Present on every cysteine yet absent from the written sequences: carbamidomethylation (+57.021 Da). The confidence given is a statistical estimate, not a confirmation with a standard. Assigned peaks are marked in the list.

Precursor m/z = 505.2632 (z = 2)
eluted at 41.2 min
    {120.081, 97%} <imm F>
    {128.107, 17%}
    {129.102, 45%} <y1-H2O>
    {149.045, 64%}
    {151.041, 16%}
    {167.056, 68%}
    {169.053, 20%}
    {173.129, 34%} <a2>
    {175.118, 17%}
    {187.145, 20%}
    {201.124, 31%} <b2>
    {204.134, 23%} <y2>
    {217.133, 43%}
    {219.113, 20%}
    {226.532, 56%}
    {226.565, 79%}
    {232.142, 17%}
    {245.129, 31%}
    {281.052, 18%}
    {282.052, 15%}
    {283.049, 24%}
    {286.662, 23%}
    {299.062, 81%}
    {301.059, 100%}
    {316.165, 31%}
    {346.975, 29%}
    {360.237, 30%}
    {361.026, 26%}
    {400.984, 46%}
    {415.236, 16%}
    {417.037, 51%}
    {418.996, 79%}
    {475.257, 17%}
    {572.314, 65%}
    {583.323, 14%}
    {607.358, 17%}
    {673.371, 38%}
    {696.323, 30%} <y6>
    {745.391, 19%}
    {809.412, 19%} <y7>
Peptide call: VTITEFDGK
Est. probability: 90%
Runners-up: -
Mods: none
Chemical formula: C45H72N10O16
Precursor error: -0.9 ppm
Share of listed intensity explained: 19%
Cleavages seen: 3 of 8
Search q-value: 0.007
Measured neutral mass: 1008.512 Da

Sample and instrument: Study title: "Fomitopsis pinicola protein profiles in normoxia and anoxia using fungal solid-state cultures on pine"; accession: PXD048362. The specimen is from Fomitopsis pinicola. Enzyme: trypsin. The peptides were measured on Orbitrap Exploris 480.